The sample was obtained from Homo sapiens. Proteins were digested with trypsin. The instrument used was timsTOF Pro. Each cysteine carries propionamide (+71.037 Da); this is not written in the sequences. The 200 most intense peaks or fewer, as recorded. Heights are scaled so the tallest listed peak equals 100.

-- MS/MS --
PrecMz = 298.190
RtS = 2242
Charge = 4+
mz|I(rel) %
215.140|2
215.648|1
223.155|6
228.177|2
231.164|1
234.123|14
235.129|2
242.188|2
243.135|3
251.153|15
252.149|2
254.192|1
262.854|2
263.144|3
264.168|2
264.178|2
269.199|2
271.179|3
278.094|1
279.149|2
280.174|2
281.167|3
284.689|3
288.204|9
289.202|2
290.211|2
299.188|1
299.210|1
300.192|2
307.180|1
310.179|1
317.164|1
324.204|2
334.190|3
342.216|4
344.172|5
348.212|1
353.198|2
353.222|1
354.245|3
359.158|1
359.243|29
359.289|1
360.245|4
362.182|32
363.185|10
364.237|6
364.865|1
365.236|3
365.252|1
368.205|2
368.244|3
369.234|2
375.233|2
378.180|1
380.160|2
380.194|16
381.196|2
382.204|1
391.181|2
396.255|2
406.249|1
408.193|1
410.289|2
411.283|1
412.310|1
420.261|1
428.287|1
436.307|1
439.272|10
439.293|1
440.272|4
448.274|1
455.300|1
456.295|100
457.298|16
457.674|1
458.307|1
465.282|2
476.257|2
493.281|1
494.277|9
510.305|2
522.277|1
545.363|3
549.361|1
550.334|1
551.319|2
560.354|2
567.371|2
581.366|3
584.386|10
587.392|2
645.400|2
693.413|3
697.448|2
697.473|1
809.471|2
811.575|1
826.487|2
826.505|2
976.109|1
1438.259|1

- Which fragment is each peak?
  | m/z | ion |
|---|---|
| 288.204 | y2 |
| 359.243 | y3 |
| 456.295 | y4 |
| 584.386 | y5 |
| 697.473 | y6 |
| 826.505 | y7 |
| 251.153 | b2 |
| 364.237 | b3 |
| 493.281 | b4 |
| 271.179 | y2-NH3 |
| 342.216 | y3-NH3 |
| 439.272 | y4-NH3 |
| 567.371 | y5-NH3 |
| 223.155 | a2 |
| 465.282 | a4 |
| 215.140 | int LE-CO |
| 242.188 | int IK |
| 243.135 | int LE |
| 362.182 | int HLE-H2O |
| 380.194 | int HLE |
| 360.245 | y3 iso1 |
| 363.185 | int HLE-H2O iso1 |
| 381.196 | int HLE iso1 |
| 440.272 | y4-NH3 iso1 |
| 457.298 | y4 iso1 |

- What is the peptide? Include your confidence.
  IHLEIKPAIR
Est. probability: 99%

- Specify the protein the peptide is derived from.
  Dual specificity mitogen-activated protein kinase kinase 1 (MAP2K1, Q02750), residues 99 to 108; the same sequence is also encoded elsewhere (other genes: 1).

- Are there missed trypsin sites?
  No, none.